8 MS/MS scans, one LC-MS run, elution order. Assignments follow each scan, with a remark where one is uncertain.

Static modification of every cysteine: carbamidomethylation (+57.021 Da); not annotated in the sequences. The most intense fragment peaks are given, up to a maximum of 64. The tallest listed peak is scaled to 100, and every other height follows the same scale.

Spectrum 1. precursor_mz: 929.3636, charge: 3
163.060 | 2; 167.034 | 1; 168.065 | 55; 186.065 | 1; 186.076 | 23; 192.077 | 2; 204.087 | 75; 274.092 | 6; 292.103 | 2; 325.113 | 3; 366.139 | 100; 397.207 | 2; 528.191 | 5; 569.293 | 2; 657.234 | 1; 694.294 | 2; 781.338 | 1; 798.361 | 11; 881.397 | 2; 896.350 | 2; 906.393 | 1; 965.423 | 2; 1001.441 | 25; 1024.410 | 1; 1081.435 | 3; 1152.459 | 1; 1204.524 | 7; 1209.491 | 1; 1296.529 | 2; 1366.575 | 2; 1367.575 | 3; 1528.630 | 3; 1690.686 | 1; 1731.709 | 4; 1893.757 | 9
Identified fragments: 397.21 -> y3; 569.29 -> y5; 168.07 -> ox HexNAc-2H2O; 186.08 -> ox HexNAc-H2O; 204.09 -> ox HexNAc; 366.14 -> ox HexHexNAc; 528.19 -> ox Hex2HexNAc; 798.36 -> Y0; 1001.44 -> Y1; 1204.52 -> Y2; 1366.58 -> Y3; 1528.63 -> Y4; 1690.69 -> Y5; 1367.58 -> Y3 iso1
Peptide call: NDTASYK plus an N-glycan near 1988 Da; its composition is open (0.90)
Precursor neutral mass: 2785.069 Da

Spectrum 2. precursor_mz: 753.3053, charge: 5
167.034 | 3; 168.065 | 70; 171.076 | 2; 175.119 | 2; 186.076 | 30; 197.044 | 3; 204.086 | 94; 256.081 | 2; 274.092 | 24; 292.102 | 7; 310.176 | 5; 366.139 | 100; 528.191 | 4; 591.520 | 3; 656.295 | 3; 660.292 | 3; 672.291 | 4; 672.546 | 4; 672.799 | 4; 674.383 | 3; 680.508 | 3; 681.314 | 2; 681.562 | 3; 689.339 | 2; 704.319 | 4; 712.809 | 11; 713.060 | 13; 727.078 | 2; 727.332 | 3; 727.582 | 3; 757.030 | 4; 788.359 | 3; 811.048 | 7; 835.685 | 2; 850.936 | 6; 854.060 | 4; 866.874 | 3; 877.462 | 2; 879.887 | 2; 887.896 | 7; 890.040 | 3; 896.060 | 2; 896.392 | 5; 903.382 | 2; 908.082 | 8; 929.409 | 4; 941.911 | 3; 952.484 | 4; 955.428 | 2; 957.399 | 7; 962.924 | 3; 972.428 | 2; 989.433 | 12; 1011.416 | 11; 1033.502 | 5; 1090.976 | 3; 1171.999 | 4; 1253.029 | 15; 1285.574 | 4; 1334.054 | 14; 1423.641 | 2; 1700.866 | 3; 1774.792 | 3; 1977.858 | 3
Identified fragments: 175.12 -> y1; 656.30 -> y5; 1285.57 -> y11; 972.43 -> b9-H2O; 168.07 -> ox HexNAc-2H2O; 186.08 -> ox HexNAc-H2O; 204.09 -> ox HexNAc; 366.14 -> ox HexHexNAc; 528.19 -> ox Hex2HexNAc; 835.69 -> Y4^3+; 887.90 -> Y0^2+; 989.43 -> Y1^2+; 1090.98 -> Y2^2+; 1172.00 -> Y3^2+; 1253.03 -> Y4^2+; 1334.05 -> Y5^2+; 1774.79 -> Y0; 1977.86 -> Y1
Peptide call: NHTHGACLVECPSHR, glycosylated (about 1988 Da of glycan, composition uncertain) (0.90)
Precursor neutral mass: 3761.490 Da

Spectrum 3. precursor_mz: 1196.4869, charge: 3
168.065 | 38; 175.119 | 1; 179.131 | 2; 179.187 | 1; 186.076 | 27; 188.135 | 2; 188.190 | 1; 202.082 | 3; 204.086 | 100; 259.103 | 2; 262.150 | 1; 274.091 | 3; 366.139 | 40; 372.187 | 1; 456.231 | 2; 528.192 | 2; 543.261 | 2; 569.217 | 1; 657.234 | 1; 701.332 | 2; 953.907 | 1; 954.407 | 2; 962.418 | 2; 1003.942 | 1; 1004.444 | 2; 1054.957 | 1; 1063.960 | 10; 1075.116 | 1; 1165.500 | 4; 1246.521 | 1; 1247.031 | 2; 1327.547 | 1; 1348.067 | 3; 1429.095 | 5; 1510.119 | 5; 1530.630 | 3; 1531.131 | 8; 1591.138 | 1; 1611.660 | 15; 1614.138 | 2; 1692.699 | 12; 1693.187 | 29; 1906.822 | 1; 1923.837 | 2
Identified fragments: 175.12 -> y1; 262.15 -> y2; 456.23 -> y4; 543.26 -> y5; 701.33 -> y7; 202.08 -> b2; 259.10 -> b3; 372.19 -> b4; 168.07 -> ox HexNAc-2H2O; 186.08 -> ox HexNAc-H2O; 204.09 -> ox HexNAc; 366.14 -> ox HexHexNAc; 528.19 -> ox Hex2HexNAc; 962.42 -> Y0^2+; 1063.96 -> Y1^2+; 1165.50 -> Y2^2+; 1246.52 -> Y3^2+; 1327.55 -> Y4^2+; 1923.84 -> Y0; 1247.03 -> Y3^2+ iso1
Peptide call: NSGLYTCQAN(+1663.61)NSASGHSR (0.90)
Calculated monoisotopic mass: 3586.4371 Da
Explained intensity: 70%
Precursor neutral mass: 3586.439 Da

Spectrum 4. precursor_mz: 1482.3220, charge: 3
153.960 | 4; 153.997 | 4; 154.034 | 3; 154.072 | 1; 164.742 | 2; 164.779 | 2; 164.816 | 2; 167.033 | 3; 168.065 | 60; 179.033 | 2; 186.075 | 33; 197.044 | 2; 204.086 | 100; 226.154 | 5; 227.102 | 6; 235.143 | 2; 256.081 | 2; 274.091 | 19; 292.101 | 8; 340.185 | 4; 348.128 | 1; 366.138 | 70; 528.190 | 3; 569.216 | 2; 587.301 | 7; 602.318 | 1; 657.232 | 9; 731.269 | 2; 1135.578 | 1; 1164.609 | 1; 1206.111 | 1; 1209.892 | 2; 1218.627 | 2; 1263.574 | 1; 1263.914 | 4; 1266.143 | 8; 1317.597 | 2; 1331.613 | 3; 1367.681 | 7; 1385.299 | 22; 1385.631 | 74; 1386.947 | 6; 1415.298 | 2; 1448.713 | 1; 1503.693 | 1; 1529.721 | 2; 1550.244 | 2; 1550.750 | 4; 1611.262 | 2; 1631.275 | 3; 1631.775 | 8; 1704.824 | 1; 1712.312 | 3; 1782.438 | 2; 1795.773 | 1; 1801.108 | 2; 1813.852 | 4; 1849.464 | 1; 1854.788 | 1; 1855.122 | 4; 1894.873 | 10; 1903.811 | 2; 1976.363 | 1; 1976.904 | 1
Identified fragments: none made
Peptide call: no reliable match
Precursor neutral mass: 4443.944 Da

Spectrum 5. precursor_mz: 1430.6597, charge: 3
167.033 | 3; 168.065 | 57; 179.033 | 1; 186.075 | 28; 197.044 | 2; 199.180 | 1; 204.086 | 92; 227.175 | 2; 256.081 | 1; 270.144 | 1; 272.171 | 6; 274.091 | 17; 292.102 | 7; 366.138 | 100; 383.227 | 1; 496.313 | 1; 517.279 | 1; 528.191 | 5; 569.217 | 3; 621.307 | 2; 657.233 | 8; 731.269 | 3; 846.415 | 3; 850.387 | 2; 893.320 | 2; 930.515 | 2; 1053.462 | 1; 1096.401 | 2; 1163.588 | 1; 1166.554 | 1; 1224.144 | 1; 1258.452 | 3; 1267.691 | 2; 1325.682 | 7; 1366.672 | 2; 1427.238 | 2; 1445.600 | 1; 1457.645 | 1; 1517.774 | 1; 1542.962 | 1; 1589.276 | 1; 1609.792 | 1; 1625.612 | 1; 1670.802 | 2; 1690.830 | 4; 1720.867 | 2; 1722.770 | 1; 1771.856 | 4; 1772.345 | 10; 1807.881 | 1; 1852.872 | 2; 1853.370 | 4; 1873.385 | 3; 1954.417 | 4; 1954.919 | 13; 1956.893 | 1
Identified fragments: none made
Peptide call: no confident match
Precursor neutral mass: 4288.957 Da

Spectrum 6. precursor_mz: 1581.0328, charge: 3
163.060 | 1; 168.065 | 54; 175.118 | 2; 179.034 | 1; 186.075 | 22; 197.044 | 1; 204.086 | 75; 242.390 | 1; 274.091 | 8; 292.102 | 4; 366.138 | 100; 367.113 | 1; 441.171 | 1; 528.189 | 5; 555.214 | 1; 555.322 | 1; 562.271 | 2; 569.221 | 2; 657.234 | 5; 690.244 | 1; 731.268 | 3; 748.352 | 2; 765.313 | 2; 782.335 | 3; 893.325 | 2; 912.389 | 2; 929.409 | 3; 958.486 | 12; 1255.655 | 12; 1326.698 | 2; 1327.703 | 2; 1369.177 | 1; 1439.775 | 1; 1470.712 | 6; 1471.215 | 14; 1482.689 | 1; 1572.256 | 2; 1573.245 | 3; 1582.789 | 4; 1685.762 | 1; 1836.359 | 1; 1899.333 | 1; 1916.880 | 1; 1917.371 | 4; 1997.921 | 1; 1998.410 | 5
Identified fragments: 175.12 -> y1; 562.27 -> y5; 748.35 -> y6; 958.49 -> y8; 1255.66 -> y11; 1326.70 -> y12; 1439.78 -> y13; 555.21 -> b5; 782.34 -> b7; 929.41 -> b8; 1482.69 -> b14; 765.31 -> b7-NH3; 912.39 -> b8-NH3; 168.07 -> ox HexNAc-2H2O; 186.08 -> ox HexNAc-H2O; 204.09 -> ox HexNAc; 274.09 -> ox NeuAc-H2O; 292.10 -> ox NeuAc; 366.14 -> ox HexHexNAc; 528.19 -> ox Hex2HexNAc; 657.23 -> ox HexHexNAcNeuAc; 1369.18 -> Y0^2+; 1470.71 -> Y1^2+; 1572.26 -> Y2^2+; 441.17 -> PNND internal; 1327.70 -> y12 iso1; 1471.22 -> Y1^2+ iso1
Peptide call: NPNNDQVFPNGTLAPSIPIWGGSWR plus an N-glycan near 2003 Da; its composition is open, taking the precursor as the M+1 isotope peak (0.90)
Precursor neutral mass: 4740.077 Da

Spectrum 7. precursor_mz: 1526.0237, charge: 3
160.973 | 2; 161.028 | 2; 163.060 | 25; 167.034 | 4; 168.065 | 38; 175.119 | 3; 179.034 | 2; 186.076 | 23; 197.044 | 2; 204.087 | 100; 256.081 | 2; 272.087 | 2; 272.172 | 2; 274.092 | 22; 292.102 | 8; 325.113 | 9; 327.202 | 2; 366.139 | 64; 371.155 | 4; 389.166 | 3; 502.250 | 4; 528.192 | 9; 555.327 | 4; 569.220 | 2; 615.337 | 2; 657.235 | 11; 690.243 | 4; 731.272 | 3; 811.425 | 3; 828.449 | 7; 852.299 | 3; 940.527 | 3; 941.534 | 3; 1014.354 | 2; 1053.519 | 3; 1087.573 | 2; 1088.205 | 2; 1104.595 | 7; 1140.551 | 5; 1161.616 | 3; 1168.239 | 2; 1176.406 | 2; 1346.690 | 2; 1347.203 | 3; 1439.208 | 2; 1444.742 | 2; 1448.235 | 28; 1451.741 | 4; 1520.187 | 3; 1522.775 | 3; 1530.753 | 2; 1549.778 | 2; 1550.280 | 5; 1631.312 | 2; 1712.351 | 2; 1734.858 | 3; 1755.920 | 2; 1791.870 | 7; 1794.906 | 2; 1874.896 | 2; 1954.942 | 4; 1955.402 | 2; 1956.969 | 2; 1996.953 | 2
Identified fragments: 175.12 -> y1; 389.17 -> b4; 502.25 -> b5; 615.34 -> b6; 828.45 -> b8; 941.53 -> b9; 1104.60 -> b10; 1161.62 -> b11; 1444.74 -> b14; 1755.92 -> b17; 272.09 -> b3-H2O; 371.16 -> b4-H2O; 811.43 -> b8-NH3; 1087.57 -> b10-NH3; 168.07 -> ox HexNAc-2H2O; 186.08 -> ox HexNAc-H2O; 204.09 -> ox HexNAc; 274.09 -> ox NeuAc-H2O; 292.10 -> ox NeuAc; 366.14 -> ox HexHexNAc; 528.19 -> ox Hex2HexNAc; 657.24 -> ox HexHexNAcNeuAc; 1346.69 -> Y0^2+; 1448.24 -> Y1^2+; 1549.78 -> Y2^2+; 327.20 -> LNV internal; 1347.20 -> Y0^2+ iso1; 1550.28 -> Y2^2+ iso1
Peptide call: SDSVILNVLYGPDAPTISPLNTSYR plus an N-glycan near 1882 Da; its composition is open, taking the precursor as the M+2 isotope peak (0.90)
Precursor neutral mass: 4575.049 Da

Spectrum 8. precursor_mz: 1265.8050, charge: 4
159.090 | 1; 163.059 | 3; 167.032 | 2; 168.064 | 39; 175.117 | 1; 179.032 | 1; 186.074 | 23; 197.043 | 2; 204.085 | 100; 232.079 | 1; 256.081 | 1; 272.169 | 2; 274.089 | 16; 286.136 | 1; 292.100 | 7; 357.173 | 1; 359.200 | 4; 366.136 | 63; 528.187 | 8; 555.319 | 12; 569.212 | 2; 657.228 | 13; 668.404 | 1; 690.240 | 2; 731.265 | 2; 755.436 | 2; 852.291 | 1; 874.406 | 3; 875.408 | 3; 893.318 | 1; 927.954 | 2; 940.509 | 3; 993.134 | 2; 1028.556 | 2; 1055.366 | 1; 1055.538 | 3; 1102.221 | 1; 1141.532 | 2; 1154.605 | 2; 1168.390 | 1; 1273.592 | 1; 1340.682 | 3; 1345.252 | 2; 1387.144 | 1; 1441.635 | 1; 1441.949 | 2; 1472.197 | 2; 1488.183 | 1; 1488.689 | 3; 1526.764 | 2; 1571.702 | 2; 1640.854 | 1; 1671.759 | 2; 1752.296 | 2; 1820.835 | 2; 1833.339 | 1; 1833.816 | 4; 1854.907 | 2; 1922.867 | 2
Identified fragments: none made
Peptide call: no reliable match
Precursor neutral mass: 5059.191 Da

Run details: Protein cleavage by trypsin. Fragmentation was done with HCD.